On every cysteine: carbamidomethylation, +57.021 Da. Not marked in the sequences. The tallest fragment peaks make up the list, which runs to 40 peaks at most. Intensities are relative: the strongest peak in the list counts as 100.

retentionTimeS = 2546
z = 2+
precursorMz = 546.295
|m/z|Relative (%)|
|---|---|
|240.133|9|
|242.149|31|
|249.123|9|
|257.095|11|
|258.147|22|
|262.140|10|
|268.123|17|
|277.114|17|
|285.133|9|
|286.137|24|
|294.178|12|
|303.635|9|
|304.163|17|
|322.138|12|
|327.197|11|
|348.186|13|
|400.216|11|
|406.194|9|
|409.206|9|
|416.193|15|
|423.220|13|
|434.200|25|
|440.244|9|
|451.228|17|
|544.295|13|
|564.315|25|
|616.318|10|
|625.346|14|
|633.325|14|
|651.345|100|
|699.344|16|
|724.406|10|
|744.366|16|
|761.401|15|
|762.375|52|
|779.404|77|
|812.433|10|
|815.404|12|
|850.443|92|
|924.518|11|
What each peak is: b3+ at 242.15, y2+ at 304.16, internal-LAQS at 400.22, y3-NH3+ at 434.20, y3+ at 451.23, y4+ at 564.32, y5-H2O+ at 633.33, y5+ at 651.35, y6-H2O+ at 761.40, y6-NH3+ at 762.38, y6+ at 779.40, y7+ at 850.44
Peptide: AGLAQSLFER - 0.99
Modified residues: none; Molecular formula: C48H78N14O15; Theoretical neutral mass: 1090.5771 Da; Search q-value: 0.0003

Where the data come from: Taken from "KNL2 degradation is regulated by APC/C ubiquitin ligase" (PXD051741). Organism of origin: Arabidopsis thaliana. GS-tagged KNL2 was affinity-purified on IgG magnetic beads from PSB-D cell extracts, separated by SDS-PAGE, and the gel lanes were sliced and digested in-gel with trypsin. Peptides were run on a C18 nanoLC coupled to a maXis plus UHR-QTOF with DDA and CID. Proteolytic enzyme: trypsin. Mass spectrometer: maXis.